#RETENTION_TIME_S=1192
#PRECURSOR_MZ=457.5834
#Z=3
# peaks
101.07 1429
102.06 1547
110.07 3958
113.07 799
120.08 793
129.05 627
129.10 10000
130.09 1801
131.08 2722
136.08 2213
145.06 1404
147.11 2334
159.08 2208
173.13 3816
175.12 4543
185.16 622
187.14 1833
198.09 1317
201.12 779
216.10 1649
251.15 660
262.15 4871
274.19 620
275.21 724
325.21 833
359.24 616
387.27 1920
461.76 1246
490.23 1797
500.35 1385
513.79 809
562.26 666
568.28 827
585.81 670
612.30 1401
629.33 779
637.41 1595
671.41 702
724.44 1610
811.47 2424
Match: LSSGSQSSHILVR (prob. 99%)
Chemical formula: C57H99N19O20; Calculated monoisotopic mass: 1369.7314 Da; Cleavages seen: 10 of 12; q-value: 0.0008; Source protein: Interleukin-3 receptor subunit alpha (IL3RA, P26951); Taxon: Homo sapiens; Measured neutral mass: 1369.728 Da; Order taken from the database: S3-G4, S5-Q6
Ion assignments:
101.07: Q immonium
110.07: H immonium
173.13: a2
175.12: y1
201.12: b2
274.19: y2
387.27: y3
461.76: y8-NH3^2+
500.35: y4
513.79: y9^2+
585.81: y11^2+
629.33: y12^2+
637.41: y5
724.44: y6
811.47: y7

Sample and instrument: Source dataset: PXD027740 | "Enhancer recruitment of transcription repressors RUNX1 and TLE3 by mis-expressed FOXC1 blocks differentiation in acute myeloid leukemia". The sample was sourced from Homo sapiens. Sample conditions: clinical group: acute myeloid leukemia; treatment: FOXC1 antibody pull-down; extract: RIME immunoprecipitate. Peptides were generated by digestion with trypsin. Which instrument and fragmentation? Q Exactive and HCD.